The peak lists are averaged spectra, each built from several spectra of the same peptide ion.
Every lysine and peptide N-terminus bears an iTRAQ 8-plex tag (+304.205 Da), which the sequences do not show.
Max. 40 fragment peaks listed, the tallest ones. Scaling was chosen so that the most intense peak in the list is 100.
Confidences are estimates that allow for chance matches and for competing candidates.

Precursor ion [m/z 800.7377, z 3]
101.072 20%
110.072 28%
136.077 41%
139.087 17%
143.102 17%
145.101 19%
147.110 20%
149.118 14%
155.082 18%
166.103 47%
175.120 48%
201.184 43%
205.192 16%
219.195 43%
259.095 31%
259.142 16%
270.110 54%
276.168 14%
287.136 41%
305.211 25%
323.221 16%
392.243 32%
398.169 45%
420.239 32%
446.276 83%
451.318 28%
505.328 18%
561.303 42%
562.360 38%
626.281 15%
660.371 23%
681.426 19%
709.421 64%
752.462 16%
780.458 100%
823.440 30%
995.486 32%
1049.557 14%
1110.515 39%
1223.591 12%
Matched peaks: 175.120 = y1 +R | 276.168 = y2 +T | 446.276 = y4 +AV | 561.303 = y5 +N(+0.98) | 660.371 = y6 +V | 823.440 = y7 +Y | 995.486 = y9 +GD | 1110.515 = y10 +D | 1223.591 = y11 +L | 392.243 = b1 +S | 505.328 = b2 +I | 562.360 = b3 +G | 709.421 = b4 +F | 780.458 = b5 +A | 1049.557 = b8 +PGD | 259.142 = y2-NH3 | 681.426 = a4 | 752.462 = a5 | 155.082 = int(PG) | 270.110 = int(PGD) | 398.169 = int(PGDQ) | 626.281 = int(PGDQLD) | 101.072 = imm Q | 136.077 = imm Y | 305.211 = cleaved tag
Putative IDs:
  SIGFAPGDQLDGDYVN(+0.98)AVTR (99%)
Elemental formula: C98[13C]7H162N27[15N]O36
Explained intensity: 68%
Bonds covered: 15 of 19
Protein's organism: Escherichia coli

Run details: The origin of the sample is Escherichia coli. These are HCD spectra.